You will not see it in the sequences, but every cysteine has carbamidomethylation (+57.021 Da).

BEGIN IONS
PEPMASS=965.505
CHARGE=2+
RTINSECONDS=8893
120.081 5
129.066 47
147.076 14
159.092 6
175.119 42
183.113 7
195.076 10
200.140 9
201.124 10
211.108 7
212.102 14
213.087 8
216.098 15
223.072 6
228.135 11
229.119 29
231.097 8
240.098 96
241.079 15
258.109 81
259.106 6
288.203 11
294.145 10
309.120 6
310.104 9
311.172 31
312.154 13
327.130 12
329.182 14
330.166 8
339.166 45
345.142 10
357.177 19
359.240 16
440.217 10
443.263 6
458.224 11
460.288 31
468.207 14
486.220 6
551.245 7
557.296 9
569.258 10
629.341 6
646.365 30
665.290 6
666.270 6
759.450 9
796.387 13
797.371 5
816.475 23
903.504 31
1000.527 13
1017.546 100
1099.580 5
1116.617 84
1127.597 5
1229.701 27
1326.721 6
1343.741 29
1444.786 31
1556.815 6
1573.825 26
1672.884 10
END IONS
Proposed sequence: EQVETNLVNSGLWTALR - almost certain, 99%
Modified residues: none | Calculated monoisotopic mass: 1928.9956 Da | Matched intensity: 82% | Backbone bonds with an ion: 15 of 16 | Protein's organism: Proteus mirabilis | Neutral mass: 1928.995 Da | Stretches of unproven order: E1-Q2
Labelled peaks: {"Imm-W": 159.092, "y1": 175.119, "internal QV-CO": 200.140, "internal VE-CO": 201.124, "internal VE-H2O": 211.108, "internal ET-H2O": 213.087, "internal TN": 216.098, "internal QV": 228.135, "internal VE": 229.119, "internal ET": 231.097, "b2-H2O": 240.098, "b2-NH3": 241.079, "b2": 258.109, "y2": 288.203, "internal VET-H2O": 312.154, "internal ETN-H2O": 327.130, "a3": 329.182, "internal VET": 330.166, "b3-H2O": 339.166, "internal ETN": 345.142, "b3": 357.177, "y3": 359.240, "y4-NH3": 443.263, "a4": 458.224, "y4": 460.288, "b4-H2O": 468.207, "b4": 486.220, "b5-H2O": 569.258, "y5-NH3": 629.341, "y5": 646.365, "y6": 759.450, "b7-H2O": 796.387, "b7-NH3": 797.371, "y7": 816.475, "y8": 903.504, "y9-NH3": 1000.527, "y9": 1017.546, "y10-NH3": 1099.580, "y10": 1116.617, "y11": 1229.701, "y12-NH3": 1326.721, "y12": 1343.741, "y13": 1444.786, "y14-NH3": 1556.815, "y14": 1573.825}

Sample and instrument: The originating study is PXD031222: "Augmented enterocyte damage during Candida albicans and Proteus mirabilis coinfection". The study covers Candida albicans and Proteus mirabilis HI4320. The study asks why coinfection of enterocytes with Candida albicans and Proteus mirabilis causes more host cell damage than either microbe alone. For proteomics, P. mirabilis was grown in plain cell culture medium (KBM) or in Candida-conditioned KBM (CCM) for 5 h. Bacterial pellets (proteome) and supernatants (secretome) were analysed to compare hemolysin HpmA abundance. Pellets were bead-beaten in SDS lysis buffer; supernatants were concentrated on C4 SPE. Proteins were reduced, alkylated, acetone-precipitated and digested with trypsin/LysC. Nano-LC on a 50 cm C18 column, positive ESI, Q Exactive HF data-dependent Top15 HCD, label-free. Conditions of this sample: strain: HI4320; medium: KBM cell culture medium; treatment: none (unconditioned medium); time: 5 h. The digesting enzyme was trypsin. The data come from Q Exactive HF.